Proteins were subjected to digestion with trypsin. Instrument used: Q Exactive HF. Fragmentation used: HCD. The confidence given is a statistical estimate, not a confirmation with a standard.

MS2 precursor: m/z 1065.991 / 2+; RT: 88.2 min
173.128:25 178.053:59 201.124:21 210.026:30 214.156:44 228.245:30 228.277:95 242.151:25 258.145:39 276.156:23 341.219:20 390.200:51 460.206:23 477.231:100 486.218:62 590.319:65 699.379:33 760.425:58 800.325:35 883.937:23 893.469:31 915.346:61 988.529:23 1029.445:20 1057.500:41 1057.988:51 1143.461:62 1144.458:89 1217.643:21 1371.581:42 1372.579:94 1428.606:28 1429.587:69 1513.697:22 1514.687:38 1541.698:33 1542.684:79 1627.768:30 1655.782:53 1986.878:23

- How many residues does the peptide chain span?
  Its length is 18 residues.

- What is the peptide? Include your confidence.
  * YSDRYDDIDLN(deam)GILSNEK, 0.90

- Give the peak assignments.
  258.145 y2-H2O, 276.156 y2, 390.200 y3, 460.206 y4-NH3, 477.231 y4, 590.319 y5, 760.425 y7, 800.325 b6, 915.346 b7, 988.529 y9, 1057.500 prec-NH3 2+, 1143.461 b9, 1144.458 b9 isotope, 1371.581 b11, 1428.606 b12, 1513.697 a13, 1541.698 b13

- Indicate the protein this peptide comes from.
  Putative odorant-binding protein A10 (DBV15_12798, A0A4V3SBI9, Temnothorax longispinosus), residues 24 to 41.

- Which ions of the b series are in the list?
  b6, b7, b9, b11, b12 and b13.

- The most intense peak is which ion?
  The ion y4 gives the peak at m/z 477.231; it corresponds to the last 4 residues (SNEK), charge 1+.

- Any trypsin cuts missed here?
  Cleavage was missed after R4, for a total of 1.